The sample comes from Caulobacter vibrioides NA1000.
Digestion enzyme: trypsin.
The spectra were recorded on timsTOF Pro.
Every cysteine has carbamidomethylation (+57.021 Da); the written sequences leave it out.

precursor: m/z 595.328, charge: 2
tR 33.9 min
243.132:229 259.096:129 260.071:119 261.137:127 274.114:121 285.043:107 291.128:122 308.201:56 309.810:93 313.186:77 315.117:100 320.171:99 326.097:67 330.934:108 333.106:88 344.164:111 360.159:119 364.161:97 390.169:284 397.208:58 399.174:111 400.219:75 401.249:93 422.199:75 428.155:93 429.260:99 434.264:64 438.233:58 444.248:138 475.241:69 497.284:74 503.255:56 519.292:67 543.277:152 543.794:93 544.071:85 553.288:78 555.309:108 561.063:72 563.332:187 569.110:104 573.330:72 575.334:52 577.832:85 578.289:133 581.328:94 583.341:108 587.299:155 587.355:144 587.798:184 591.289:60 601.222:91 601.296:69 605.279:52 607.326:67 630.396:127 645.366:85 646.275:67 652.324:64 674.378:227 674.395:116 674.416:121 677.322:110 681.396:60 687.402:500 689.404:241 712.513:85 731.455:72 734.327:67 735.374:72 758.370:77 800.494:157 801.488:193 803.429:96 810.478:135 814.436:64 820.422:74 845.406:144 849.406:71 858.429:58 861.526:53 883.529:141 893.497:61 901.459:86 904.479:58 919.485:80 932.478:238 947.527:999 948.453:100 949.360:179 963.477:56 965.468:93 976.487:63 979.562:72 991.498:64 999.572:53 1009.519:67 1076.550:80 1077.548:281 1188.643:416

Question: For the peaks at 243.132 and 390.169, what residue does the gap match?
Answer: The spacing comes out at 147.037. That corresponds to methionine (M) with oxidation, residue mass 147.035.

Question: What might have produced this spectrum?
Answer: IEM[+15.9949]LGGDLVVK
Confidence: almost certain

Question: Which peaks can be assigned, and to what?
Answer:
m/z 243.132: b2
m/z 390.169: b3
m/z 503.255: b4
m/z 563.332: precursor-CH4SO++
m/z 687.402: y7
m/z 800.494: y8
m/z 845.406: b8
m/z 883.529: y9-CH4SO
m/z 947.527: y9
m/z 1076.550: y10

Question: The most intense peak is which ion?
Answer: m/z 947.527, ion y9, the last 9 residues (MLGGDLVVK), charge 1+.